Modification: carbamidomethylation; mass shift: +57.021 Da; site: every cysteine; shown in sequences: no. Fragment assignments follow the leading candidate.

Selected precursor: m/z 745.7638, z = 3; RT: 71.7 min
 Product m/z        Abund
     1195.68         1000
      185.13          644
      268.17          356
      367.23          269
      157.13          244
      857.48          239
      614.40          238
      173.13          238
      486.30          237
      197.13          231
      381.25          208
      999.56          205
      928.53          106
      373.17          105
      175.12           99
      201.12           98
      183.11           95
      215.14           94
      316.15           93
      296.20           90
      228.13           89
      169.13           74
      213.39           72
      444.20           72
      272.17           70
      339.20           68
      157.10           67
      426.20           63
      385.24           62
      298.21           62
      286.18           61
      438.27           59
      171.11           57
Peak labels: y1 = 175.12, y4 = 486.30, y5 = 614.40, y8 = 857.48, y9 = 928.53, y10 = 999.56, y12 = 1195.68, b2 = 185.13, b3 = 298.21, b4-18 = 381.25, a2 = 157.13, int. GV = 157.10, int. VP-28 = 169.13, int. VA = 171.11, int. TV-28 = 173.13, int. TV-18 = 183.11, int. VP = 197.13, int. TV = 201.12, int. LT = 215.14, int. VAG = 228.13, int. PVA = 268.17, int. ALT = 286.18, int. VPV = 296.20, int. VTD = 316.15, int. PVAA = 339.20, int. VPVA = 367.23, int. GVTD = 373.17, int. ALTV = 385.24
Candidates:
1. IALTVAGVTDVPVAAGADKPLTR (strong, 90%)
Bond coverage: 9 of 22; Observed mass: 2234.270 Da

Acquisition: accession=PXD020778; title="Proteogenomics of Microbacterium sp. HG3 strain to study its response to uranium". The sample was sourced from Microbacterium sp. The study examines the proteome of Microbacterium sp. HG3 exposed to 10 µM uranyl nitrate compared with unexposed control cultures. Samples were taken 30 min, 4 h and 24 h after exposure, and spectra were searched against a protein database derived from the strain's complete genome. Sample details: strain: HG3. Digestion: trypsin. What were the spectra measured on? Q Exactive HF.